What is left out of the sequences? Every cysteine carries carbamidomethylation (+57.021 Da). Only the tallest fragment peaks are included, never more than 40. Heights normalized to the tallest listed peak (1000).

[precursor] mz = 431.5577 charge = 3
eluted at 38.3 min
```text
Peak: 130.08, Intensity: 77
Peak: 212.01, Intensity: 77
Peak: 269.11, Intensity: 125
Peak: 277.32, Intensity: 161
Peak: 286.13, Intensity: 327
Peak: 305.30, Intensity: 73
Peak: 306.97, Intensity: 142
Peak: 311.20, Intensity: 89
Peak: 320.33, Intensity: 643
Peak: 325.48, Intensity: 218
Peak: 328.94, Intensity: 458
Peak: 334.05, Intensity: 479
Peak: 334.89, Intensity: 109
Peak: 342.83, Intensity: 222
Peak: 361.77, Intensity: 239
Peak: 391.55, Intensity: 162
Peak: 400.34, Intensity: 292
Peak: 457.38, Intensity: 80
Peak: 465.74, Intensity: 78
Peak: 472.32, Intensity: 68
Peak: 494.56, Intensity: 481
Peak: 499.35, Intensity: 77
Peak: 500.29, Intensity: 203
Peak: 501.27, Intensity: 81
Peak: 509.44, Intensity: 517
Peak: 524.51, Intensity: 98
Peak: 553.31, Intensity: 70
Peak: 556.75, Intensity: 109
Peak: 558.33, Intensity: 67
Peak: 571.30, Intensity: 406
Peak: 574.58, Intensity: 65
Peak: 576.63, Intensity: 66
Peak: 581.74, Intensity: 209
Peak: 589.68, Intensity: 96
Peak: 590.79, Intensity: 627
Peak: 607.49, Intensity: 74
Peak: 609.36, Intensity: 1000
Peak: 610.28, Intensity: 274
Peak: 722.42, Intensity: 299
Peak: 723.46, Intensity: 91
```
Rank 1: NRN[+0.9840]NALDFVTK
Certainty: very low, 35%
Next best: NRNN[+0.9840]ALDFVTK (very low, 35%); N[+0.9840]RNNALDFVTK (very low, 20%); something unlisted (very low, 10%)
Localization is not certain.
From protein: Apolipoprotein B-100 (APOB, P04114)
Species: Homo sapiens
Fragment annotation (top candidate): y5 = 609.36 | b5 = 571.30 | b5^2 = 286.13 | y6 = 722.42 | b7^2 = 400.34 | y5+i = 610.28 | y6^2 = 361.77 | b6^2 = 342.83 | b4 = 500.29 | b5-18^2 = 277.32 | y10^2 = 589.68 | y6+i = 723.46 | b4+i = 501.27 | y1-17 = 130.08 | y5^2 = 305.30 | b5-18 = 553.31 | a4 = 472.32

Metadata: The sample was sourced from Homo sapiens. Conditions of this sample: material: blood plasma, immunodepleted of 14 abundant proteins. enzyme=trypsin. Instrument = LTQ Orbitrap Elite; fragmentation = CID. Fragment tolerance: 0.5 m/z.